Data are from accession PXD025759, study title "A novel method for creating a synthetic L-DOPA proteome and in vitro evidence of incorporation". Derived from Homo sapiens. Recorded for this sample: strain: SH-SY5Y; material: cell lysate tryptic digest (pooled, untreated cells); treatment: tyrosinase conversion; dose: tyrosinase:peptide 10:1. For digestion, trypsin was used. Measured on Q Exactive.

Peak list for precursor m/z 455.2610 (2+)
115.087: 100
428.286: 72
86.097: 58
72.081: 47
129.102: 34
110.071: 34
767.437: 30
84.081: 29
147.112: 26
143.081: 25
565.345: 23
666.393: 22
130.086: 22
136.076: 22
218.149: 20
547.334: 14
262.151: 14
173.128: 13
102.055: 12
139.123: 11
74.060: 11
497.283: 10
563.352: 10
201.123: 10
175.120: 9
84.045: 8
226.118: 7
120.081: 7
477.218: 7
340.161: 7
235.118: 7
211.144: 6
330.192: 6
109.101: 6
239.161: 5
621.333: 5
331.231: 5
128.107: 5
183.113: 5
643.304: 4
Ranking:
1. [+43.0058]-VTTHPLAK	0.90
Modifications: carbamylation on the N-terminus
Chemical formula: C40H68N12O12
Calculated monoisotopic mass: 908.5080 Da
Mass error: -0.6 ppm
Bonds covered: 7 of 7
From protein: Parkinson disease protein 7 (PARK7, Q99497)
Organism: Homo sapiens
Precursor neutral mass: 908.507 Da
Residues whose order the peaks leave open: none
Ion assignments: [(147.112, "y1 +K"), (218.149, "y2 +A"), (331.231, "y3 +L"), (428.286, "y4 +P"), (565.345, "y5 +H"), (666.393, "y6 +T"), (767.437, "y7 +T"), (143.081, "b1 +[+43.0058]-V"), (129.102, "y1-H2O"), (130.086, "y1-NH3"), (201.123, "y2-NH3"), (226.118, "b2-H2O"), (115.087, "a1"), (211.144, "int. PL"), (235.118, "int. HP"), (340.161, "int. TTH"), (72.081, "Imm-V"), (74.060, "Imm-T"), (84.081, "Imm-K-NH3"), (86.097, "Imm-L/I"), (110.071, "Imm-H")]